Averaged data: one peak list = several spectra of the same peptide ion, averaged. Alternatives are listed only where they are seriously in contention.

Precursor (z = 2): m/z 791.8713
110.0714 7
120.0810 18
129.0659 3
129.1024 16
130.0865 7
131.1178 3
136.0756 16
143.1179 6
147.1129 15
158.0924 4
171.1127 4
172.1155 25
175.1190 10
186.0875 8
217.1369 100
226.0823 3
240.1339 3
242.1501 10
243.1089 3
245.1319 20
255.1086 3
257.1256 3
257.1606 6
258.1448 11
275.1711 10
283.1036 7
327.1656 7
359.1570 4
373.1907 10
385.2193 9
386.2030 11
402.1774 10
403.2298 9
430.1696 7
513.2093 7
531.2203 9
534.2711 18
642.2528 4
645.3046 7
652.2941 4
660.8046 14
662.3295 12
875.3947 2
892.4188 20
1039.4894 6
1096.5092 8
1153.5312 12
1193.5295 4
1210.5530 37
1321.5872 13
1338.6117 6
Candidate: MIQGGGFTEQMQQK (99%)
PTMs: none
Chemical formula: C66H107N19O22S2
Backbone bonds with an ion: 11 of 13
Protein match: Peptidyl-prolyl cis-trans isomerase A (ppiA, P0AFL3)
Interpreted peaks:
y1 147.11
y2 275.17
y3 403.23
y4 534.27
y5 662.33
y7 892.42
y8 1039.49
y9 1096.51
y10 1153.53
y11 1210.55
y12 1338.61
b2 245.13
b3 373.19
y1-18 129.10
y1-17 130.09
y2-18 257.16
y2-17 258.14
y3-18 385.22
y3-17 386.20
y5-17 645.30
y7-17 875.39
y11-17 1193.53
y12-17 1321.59
y12-18^2 660.80
a2 217.14
int QG-28 158.09
int QG 186.09
int IQ 242.15
int QGG 243.11
int QQ 257.13
int TEQ 359.16
F immonium 120.08

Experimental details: Origin (species): Escherichia coli. Tandem mass spectra were obtained by HCD.